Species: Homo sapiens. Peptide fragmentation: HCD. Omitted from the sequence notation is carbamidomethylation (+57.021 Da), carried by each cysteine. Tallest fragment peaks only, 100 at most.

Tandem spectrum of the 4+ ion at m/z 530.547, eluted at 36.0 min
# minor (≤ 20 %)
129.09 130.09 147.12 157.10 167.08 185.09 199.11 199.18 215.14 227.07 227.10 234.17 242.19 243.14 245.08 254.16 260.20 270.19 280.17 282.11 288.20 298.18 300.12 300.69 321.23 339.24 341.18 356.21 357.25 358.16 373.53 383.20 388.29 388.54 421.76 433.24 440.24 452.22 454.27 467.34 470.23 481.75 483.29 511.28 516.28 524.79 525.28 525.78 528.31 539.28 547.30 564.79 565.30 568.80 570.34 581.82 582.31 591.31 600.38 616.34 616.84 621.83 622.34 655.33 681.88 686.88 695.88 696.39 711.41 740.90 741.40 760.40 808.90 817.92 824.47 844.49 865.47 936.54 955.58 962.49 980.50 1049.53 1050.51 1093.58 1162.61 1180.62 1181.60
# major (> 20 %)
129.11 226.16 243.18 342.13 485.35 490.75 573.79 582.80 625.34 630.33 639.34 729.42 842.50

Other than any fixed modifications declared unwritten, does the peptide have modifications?
No modifications to list.

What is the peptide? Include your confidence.
  RPWAKPEDPSLLEDPKIK: 0.99

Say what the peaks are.
260.20: y2 | 388.29: y3 | 485.35: y4 | 243.18: y4(2+) | 600.38: y5 | 300.69: y5(2+) | 729.42: y6 | 842.50: y7 | 421.76: y7(2+) | 955.58: y8 | 570.34: y10(2+) | 740.90: y13(2+) | 254.16: b2 | 440.24: b3 | 511.28: b4 | 865.47: b7 | 433.24: b7(2+) | 980.50: b8 | 490.75: b8(2+) | 539.28: b9(2+) | 582.80: b10(2+) | 639.34: b11(2+) | 695.88: b12(2+) | 760.40: b13(2+) | 817.92: b14(2+) | 242.19: y2-H2O | 467.34: y4-H2O | 711.41: y6-H2O | 356.21: y6-H2O(2+) | 962.49: b8-H2O | 481.75: b8-H2O(2+) | 573.79: b10-H2O(2+) | 630.33: b11-H2O(2+) | 686.88: b12-H2O(2+) | 808.90: b14-H2O(2+) | 483.29: a4 | 185.09: internal PS | 199.11: internal PE-CO | 226.16: internal KP | 227.10: internal PE | 245.08: internal ED | 280.17: internal PSL-H2O | 282.11: internal DPS-H2O | 298.18: internal PSL | 300.12: internal DPS | 339.24: internal PKI | 341.18: internal DPK | 342.13: internal PED | 358.16: internal LED | 454.27: internal DPKI | 470.23: internal KPED | 655.33: internal PSLLED | 696.39: b12(2+) M+1 | 741.40: y13(2+) M+1

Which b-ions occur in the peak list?
b2, b3, b4, b7, b8, b9, b10, b11, b12, b13 and b14.

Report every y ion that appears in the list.
y2, y3, y4, y5, y6, y7, y8, y10 and y13.